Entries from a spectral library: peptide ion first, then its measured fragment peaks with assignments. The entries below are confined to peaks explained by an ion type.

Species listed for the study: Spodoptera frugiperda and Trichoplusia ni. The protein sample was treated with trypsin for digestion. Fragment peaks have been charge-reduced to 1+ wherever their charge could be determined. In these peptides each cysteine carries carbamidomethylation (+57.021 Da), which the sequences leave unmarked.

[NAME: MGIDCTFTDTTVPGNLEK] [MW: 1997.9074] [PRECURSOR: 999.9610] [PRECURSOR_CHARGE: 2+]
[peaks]
> 120.081 2 <immonium F>
> 129.102 3 <y1-H2O>
> 130.086 2 <y1-NH3>
> 133.043 2 <immonium C(cam)>
> 143.118 2 <GI-CO internal>
> 147.113 4 <y1>
> 155.081 1 <PG internal>
> 171.113 2 <GI internal>
> 189.069 10 <b2>
> 229.118 2 <ID internal>
> 249.124 2 <TF internal>
> 258.145 4 <y2-H2O>
> 262.086 2 <CT internal>
> 269.125 15 <PGN internal>
> 274.158 2 <a3>
> 276.064 4 <DC internal>
> 276.155 4 <y2>
> 286.140 5 <GID internal>
> 302.155 5 <b3>
> 359.102 4 <DCT-H2O internal>
> 377.112 2 <DCT internal>
> 382.208 10 <PGNL internal>
> 389.239 5 <y3>
> 391.144 2 <CTF-H2O internal>
> 409.154 2 <CTF internal>
> 417.179 12 <b4>
> 503.283 3 <y4>
> 511.252 12 <PGNLE internal>
> 560.304 4 <y5>
> 639.347 4 <y6-H2O>
> 640.333 8 <y6-NH3>
> 657.357 100 <y6>
> 678.254 1 <b6>
> 756.426 7 <y7>
> 857.472 3 <y8>
> 958.523 5 <y9>
> 1073.548 5 <y10>
> 1174.597 8 <y11>
> 1321.663 5 <y12>
> 1422.714 2 <y13>
Assignment confidence: almost certain, 99%